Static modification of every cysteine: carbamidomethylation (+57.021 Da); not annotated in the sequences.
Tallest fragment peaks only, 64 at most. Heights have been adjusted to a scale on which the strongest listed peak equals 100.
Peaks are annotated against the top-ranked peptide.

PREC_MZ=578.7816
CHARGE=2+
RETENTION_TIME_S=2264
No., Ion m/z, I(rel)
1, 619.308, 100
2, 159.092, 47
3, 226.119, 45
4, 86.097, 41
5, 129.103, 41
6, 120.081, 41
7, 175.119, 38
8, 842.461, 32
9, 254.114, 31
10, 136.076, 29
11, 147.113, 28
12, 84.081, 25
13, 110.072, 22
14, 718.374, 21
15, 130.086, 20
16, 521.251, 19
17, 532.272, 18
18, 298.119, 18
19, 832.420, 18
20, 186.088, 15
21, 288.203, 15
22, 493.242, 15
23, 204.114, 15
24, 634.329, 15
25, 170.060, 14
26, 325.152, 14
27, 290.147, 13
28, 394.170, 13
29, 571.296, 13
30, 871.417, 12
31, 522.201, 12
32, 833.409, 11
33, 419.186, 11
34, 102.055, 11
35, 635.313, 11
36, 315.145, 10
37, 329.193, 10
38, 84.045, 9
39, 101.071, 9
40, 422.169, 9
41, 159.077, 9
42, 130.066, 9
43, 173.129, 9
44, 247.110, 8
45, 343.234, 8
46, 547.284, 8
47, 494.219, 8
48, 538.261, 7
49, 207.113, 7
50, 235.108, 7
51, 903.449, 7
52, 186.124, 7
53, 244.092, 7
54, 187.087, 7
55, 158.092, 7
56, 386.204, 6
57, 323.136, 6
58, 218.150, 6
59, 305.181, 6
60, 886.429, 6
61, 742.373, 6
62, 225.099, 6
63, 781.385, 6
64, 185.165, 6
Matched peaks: 175.119 [y1], 290.147 [y2], 419.186 [y3], 532.272 [y4], 619.308 [y5], 718.374 [y6], 832.420 [y7], 903.449 [y8], 254.114 [b3], 325.152 [b4], 538.261 [b6], 158.092 [y1-NH3], 886.429 [y8-NH3], 422.169 [b5-NH3], 226.119 [a3], 84.045 [Imm-E-H2O], 86.097 [Imm-L/I], 102.055 [Imm-E]
Possible sequences:
- D(-h2o)GVANVSIEDR	strong
Calculated monoisotopic mass: 1155.5520 Da | Mass error: -2.9 ppm | Backbone bonds with an ion: 8 of 10 | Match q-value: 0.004 | Protein: Superoxide dismutase [Cu-Zn] (Sod1, P08228) | Residues: 93-103 | Protein's organism: Mus musculus | Precursor neutral mass: 1155.549 Da | Order taken from the database: D1-V3

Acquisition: Organism of origin: Mus musculus. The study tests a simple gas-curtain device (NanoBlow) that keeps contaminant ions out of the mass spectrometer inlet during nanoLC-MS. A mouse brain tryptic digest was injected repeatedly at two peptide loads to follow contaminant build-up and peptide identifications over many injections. Experimental condition: material: brain tryptic digest; dose: 100 ng peptide injected. Peptides were produced with trypsin as the protease. Acquired on Q Exactive with HCD.